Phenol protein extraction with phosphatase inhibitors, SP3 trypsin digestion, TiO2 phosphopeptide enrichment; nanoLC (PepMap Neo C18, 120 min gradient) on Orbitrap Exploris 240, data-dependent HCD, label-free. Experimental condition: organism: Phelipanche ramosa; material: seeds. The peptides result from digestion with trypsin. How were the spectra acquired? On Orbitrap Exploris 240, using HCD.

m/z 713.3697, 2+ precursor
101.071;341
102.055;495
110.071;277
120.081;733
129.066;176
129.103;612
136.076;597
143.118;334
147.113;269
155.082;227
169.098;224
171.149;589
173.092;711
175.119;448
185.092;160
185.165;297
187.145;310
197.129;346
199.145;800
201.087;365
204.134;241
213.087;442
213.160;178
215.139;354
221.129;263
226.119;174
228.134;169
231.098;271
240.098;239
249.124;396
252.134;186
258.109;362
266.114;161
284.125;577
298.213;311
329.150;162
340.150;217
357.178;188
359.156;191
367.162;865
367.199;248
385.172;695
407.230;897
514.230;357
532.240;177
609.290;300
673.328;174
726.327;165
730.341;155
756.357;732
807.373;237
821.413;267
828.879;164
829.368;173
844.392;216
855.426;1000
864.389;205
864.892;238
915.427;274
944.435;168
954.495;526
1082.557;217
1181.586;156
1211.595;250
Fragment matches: imm. Q 101.07 | imm. E 102.06 | imm. F 120.08 | y1-H2O 129.10 | imm. Y 136.08 | y1 147.11 | a2 187.15 | b2-H2O 197.13 | b2 215.14 | internal EQV 357.18 | internal TEQ 359.16 | y3 407.23 | y5 609.29 | y6 756.36 | y7 855.43 | y8 954.50 | y9 1082.56 | y10 1211.60
Ranked matches:
#1 LTEQVVFSDPYK: 99%
Formula: C66H100N14O21
Calculated monoisotopic mass: 1424.7187 Da
Explained intensity: 38%
Bonds covered: 8 of 11
Residues whose order the peaks leave open: L1-T2, S8-D9, P10-Y11